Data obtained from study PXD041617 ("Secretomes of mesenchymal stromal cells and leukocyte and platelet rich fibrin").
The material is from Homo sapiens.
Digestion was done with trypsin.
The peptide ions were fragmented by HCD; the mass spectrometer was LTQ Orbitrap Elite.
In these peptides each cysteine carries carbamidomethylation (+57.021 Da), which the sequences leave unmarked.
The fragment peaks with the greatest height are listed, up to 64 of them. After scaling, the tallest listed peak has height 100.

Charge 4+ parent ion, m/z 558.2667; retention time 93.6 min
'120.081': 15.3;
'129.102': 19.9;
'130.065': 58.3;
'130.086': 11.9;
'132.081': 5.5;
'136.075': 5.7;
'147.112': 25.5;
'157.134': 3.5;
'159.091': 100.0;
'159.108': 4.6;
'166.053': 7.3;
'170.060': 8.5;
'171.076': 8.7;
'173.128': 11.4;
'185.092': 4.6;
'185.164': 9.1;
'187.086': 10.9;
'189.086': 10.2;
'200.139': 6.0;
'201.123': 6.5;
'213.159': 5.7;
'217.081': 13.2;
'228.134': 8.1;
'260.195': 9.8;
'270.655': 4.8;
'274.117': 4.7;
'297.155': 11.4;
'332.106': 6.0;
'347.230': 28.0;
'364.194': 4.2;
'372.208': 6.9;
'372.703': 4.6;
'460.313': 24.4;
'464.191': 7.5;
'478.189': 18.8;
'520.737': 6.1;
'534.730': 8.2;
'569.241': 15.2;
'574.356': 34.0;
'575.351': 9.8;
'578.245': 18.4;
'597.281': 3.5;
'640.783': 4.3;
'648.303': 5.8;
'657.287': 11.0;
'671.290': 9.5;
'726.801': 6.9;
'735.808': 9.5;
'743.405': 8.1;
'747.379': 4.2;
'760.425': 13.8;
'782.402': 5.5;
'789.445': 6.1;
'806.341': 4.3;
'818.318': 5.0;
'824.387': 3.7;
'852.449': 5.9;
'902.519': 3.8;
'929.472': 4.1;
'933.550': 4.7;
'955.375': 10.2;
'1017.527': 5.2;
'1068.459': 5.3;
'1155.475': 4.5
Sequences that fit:
- TDDDKQDHLSWEWNLSIK	99%
Chemical formula: C98H144N26O34 | Share of listed intensity explained: 63% | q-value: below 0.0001 | Protein: Rho GDP-dissociation inhibitor 2 (ARHGDIB, P52566) | Species: Homo sapiens | Termini: one end was not made by the enzyme | Stretches of unproven order: T1-D2, D4-D7
Peaks accounted for: 159.091 (imm W) | 574.356 (y5) | 347.230 (y3) | 147.112 (y1) | 460.313 (y4) | 129.102 (y1-H2O) | 478.189 (b8^2) | 578.245 (b10^2) | 569.241 (b10-H2O^2) | 760.425 (y6) | 217.081 (b2) | 130.086 (y1-NH3) | 173.128 (internal-LS-CO) | 189.086 (a2) | 955.375 (b8) | 260.195 (y2) | 671.290 (b11^2) | 735.808 (b12^2) | 534.730 (b9^2) | 743.405 (y6-NH3) | 228.134 (internal-NL) | 372.208 (y6-NH3^2) | 726.801 (b12-H2O^2) | 201.123 (internal-LS) | 332.106 (b3) | 200.139 (internal-NL-CO) | 1068.459 (b9) | 818.318 (b7) | 274.117 (internal-SW) | 1155.475 (b10)